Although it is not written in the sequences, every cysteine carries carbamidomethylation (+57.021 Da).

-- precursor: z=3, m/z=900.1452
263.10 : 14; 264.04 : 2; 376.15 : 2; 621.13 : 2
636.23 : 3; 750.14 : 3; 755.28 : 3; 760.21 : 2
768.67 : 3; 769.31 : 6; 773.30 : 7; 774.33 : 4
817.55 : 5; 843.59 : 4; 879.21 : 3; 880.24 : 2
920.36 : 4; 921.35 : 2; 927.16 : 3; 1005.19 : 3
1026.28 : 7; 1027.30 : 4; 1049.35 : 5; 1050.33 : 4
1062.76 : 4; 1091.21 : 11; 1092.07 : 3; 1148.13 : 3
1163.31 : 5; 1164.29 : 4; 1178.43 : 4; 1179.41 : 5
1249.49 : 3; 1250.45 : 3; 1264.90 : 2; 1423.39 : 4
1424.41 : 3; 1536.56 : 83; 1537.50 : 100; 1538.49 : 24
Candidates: {"AVSFIGN(+0.98)GVVIHLPGLFEEAEKNEK": 0.40}
Measured neutral mass: 2697.414 Da
Fragment ions: y23^3 = 843.59; y18^2 = 1005.19; y19^2 = 1062.76; y20^2 or b21^2 = 1091.21; y23^2 = 1264.90

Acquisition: For digestion, trypsin was used. Fragmentation was carried out by CID. Expect fragment mass errors of up to 0.5 m/z.